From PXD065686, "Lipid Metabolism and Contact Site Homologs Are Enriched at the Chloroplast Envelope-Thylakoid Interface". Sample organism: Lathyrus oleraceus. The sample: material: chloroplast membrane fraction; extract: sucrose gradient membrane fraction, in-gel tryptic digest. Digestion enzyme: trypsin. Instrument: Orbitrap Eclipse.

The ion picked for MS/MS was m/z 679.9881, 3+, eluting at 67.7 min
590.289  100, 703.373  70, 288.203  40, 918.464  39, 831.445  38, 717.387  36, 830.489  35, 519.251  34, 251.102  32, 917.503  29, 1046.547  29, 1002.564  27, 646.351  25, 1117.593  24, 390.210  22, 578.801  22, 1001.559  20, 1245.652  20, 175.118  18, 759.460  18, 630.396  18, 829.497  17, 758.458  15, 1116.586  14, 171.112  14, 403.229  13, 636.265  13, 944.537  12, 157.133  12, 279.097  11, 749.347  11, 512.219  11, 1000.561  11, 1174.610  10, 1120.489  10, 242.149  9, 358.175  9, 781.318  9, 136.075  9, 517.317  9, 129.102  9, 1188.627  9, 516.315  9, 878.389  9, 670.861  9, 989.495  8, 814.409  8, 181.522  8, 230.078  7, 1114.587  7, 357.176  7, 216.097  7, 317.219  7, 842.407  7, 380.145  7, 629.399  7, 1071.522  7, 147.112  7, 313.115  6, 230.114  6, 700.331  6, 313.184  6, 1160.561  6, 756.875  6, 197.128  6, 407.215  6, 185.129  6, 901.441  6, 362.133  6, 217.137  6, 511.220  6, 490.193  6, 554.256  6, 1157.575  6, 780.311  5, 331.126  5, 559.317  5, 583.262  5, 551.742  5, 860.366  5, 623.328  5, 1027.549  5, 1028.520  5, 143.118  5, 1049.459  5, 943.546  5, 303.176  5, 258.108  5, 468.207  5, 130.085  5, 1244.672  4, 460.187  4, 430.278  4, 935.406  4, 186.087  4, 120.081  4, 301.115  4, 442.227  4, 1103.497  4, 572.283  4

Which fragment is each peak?
136.075 = immonium Y, 175.118 = y1+, 251.102 = a2+, 279.097 = b2+, 301.115 = internal EGN, 303.176 = y2+, 362.133 = b3-H2O+, 380.145 = b3+, 390.210 = y3+, 407.215 = y7-H2O++, 442.227 = internal QIAE, 490.193 = b4-H2O+, 519.251 = y4+, 572.283 = y5-H2O+, 590.289 = y5+, 636.265 = b5+, 703.373 = y6+, 749.347 = b6+, 756.875 = y14-H2O++, 814.409 = y7-NH3+, 878.389 = b7+, 901.441 = y8-NH3+, 918.464 = y8+, 935.406 = b8+, 989.495 = y9+, 1049.459 = b9+, 1120.489 = b10+, 1160.561 = y11+

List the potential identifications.
DYTQQLEGNASQIAESQR, 0.99